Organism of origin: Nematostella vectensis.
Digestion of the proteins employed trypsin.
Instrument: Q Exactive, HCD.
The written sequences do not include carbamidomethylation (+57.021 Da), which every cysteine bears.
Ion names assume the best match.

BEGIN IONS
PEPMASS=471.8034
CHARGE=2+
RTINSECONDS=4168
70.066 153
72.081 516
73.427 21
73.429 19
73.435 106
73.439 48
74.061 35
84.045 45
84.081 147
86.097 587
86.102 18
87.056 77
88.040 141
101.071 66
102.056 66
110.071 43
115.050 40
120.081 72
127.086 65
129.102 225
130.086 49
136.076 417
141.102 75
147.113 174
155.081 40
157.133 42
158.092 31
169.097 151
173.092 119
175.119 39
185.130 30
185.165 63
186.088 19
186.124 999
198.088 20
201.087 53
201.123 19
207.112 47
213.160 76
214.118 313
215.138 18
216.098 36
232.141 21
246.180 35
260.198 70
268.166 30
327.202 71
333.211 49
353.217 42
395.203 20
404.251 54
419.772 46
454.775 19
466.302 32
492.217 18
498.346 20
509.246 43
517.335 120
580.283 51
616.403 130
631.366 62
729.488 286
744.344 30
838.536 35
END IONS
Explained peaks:
imm. V 72.081
imm. K-NH3 84.081
imm. L/I 86.097
a1 87.056
y1-H2O 129.102
y1-NH3 130.086
y1 147.113
int IA-CO 157.133
int IA 185.130
int VL-CO 185.165
a2 186.124
int VL 213.160
b2 214.118
y2 246.180
b3 327.202
y3 333.211
y4 404.251
y5 517.335
y6 616.403
y7 729.488
Suggested sequence: NVLVIASVK
How sure: confident
Runners-up: none found
Elemental formula: C43H79N11O12
Precursor error: +1.4 ppm
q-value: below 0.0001
Protein match: WD repeat-containing protein 54 beta-propeller domain-containing protein (NEMVEDRAFT_v1g166198, A7S438)
Location: 83-91
Protein's organism: Nematostella vectensis
Order not fixed by the main ion series: N1-V2